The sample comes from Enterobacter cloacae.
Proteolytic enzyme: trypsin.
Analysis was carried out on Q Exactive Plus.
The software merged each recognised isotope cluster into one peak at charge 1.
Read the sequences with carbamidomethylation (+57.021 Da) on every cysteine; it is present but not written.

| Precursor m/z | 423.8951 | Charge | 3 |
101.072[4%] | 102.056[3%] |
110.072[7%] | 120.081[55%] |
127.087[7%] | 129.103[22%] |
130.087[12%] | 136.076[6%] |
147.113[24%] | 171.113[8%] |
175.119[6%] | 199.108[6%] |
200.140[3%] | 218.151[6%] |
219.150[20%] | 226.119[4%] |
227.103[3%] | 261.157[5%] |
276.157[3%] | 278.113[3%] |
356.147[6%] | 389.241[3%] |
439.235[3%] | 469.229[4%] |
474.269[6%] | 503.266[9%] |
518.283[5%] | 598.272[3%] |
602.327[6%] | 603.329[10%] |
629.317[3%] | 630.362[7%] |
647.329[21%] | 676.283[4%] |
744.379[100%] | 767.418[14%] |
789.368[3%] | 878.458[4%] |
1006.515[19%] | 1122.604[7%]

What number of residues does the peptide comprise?
11 residues in total.

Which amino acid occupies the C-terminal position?
The residue is lysine (K).

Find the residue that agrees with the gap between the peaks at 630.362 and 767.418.
Gap: 137.056 | Match: histidine (H) | Residue mass: 137.059

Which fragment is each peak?
147.113 y1 +K; 218.151 y2 +A; 630.362 y6; 767.418 y7 +H; 1122.604 y10 +VQQ; 503.266 b4; 129.103 y1-18; 130.087 y1-17; 200.140 y2-18; 878.458 y8-17; 1006.515 y9-17; 219.150 a2; 101.072 Imm-Q; 110.072 Imm-H; 120.081 Imm-F

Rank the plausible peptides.
FVQQHGNQLAK - 0.99

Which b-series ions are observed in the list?
b4.

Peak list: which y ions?
y1, y2, y6, y7 and y10.